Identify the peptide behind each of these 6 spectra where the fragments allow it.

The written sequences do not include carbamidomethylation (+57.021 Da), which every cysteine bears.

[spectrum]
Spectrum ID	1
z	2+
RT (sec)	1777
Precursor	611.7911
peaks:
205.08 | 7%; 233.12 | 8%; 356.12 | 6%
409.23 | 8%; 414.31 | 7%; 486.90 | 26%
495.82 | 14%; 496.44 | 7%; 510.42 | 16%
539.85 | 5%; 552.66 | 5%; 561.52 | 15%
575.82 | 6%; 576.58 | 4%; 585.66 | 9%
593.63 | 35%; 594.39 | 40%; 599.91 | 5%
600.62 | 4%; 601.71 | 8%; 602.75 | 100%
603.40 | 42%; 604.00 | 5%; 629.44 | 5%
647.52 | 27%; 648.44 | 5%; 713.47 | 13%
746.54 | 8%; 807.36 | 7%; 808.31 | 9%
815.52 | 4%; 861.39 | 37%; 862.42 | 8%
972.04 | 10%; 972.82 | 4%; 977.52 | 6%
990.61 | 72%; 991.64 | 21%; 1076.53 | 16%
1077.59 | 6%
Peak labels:
205.08: a2
233.12: b2
409.23: y3
486.90: y8-H2O 2+
495.82: y8 2+
510.42: y4
561.52: y9 2+
602.75: parent-H2O 2+
629.44: y5-H2O
647.52: y5
648.44: y5 M+1
713.47: b6
746.54: y6
861.39: y7
862.42: y7 M+1
977.52: b8
990.61: y8
991.64: y8 M+1
1076.53: b9
1077.59: b9 M+1
Potential peptides:
  TMEDVHTYVK 0.99
PTMs: none
Protein: Protein phosphatase 2C homolog 1 (PTC1, P35182)

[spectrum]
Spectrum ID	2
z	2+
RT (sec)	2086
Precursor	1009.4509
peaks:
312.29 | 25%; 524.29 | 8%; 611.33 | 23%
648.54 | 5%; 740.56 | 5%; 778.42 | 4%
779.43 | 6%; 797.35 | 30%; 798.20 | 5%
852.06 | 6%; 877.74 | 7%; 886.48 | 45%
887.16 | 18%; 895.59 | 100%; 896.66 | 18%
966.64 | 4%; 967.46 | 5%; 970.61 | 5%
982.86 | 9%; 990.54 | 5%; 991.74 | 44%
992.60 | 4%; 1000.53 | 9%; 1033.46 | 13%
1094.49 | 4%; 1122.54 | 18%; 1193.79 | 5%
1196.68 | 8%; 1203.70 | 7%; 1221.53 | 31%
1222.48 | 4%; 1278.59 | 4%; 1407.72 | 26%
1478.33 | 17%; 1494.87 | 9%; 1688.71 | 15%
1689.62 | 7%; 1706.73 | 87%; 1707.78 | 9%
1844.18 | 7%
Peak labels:
312.29: y2
524.29: y4
611.33: y5
740.56: y6
778.42: y14 2+
779.43: y7-H2O
797.35: y7
798.20: y7 M+1
852.06: y15 2+
886.48: y16-H2O 2+
895.59: y16 2+
967.46: b9-H2O
1000.53: parent-H2O 2+
1033.46: y9
1094.49: a10
1122.54: b10
1196.68: y10
1203.70: b11-H2O
1221.53: b11
1222.48: b11 M+1
1278.59: b12
1407.72: b13
1494.87: b14
1688.71: b16-H2O
1706.73: b16
1707.78: b16 M+1
Potential peptides:
  IDSFGTSNYHVGESPDHR 0.99
PTMs: none
Protein: Low molecular weight phosphotyrosine protein phosphatase (LTP1, P40347)

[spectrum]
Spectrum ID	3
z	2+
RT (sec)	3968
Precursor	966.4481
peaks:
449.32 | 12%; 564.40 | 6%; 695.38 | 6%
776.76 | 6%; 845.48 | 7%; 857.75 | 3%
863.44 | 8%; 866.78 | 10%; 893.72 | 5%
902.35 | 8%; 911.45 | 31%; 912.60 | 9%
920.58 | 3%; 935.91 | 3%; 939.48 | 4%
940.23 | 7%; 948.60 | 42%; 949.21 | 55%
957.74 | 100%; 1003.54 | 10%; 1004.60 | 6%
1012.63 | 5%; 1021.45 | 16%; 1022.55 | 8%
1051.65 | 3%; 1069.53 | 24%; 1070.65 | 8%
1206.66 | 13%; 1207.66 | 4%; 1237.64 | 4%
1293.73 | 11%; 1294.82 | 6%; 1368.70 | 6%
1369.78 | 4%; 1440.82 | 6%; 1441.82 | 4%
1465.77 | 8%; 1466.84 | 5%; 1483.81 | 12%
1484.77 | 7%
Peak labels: no assignments
Potential peptides: none found

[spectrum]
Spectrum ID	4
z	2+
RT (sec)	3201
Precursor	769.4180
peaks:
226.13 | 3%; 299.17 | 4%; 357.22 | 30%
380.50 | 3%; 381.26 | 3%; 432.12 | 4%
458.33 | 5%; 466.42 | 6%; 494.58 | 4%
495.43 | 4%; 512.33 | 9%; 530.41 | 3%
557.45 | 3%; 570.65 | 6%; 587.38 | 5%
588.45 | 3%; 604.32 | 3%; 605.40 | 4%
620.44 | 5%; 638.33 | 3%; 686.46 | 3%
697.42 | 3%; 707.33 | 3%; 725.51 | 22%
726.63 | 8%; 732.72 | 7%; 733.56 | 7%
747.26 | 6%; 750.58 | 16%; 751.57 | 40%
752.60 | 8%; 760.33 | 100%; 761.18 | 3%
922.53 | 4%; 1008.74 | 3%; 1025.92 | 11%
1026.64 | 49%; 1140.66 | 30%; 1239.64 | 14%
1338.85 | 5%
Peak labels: no assignments
Potential peptides: no reliable match

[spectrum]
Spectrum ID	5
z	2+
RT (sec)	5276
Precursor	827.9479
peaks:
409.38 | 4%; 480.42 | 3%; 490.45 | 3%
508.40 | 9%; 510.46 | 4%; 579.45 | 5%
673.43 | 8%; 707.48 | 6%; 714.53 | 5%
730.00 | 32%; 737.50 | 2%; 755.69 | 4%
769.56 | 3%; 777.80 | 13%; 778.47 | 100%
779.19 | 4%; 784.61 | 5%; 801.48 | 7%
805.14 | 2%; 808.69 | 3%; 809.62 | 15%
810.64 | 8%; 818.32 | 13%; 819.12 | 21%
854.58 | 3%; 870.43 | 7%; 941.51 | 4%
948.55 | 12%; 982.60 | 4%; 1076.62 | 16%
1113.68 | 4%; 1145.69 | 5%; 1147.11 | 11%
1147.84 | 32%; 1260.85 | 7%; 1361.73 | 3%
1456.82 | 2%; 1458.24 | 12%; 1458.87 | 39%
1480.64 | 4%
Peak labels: no assignments
Potential peptides: no peptide assigned

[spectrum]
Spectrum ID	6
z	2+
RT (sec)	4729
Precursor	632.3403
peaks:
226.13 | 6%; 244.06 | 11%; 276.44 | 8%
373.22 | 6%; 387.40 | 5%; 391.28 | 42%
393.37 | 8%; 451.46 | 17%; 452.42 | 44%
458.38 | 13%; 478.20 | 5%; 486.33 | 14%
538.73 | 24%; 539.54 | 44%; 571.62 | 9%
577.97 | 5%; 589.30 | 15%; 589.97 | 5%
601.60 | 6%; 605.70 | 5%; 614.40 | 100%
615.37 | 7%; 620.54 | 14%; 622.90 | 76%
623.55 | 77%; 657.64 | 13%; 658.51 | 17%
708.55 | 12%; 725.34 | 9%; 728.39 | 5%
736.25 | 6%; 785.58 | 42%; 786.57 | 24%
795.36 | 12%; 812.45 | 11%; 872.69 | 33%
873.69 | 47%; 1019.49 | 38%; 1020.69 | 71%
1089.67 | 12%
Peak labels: no assignments
Potential peptides: unassigned

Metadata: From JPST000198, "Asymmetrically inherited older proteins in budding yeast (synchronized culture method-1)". The sample was sourced from Saccharomyces cerevisiae. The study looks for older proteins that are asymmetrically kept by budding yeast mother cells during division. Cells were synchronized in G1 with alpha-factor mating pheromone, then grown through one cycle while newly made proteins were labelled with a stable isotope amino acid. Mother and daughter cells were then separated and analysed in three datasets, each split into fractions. Digestion enzyme: trypsin. Which instrument? LTQ Orbitrap. Fragments were measured at unit resolution, so match them within 0.5 m/z.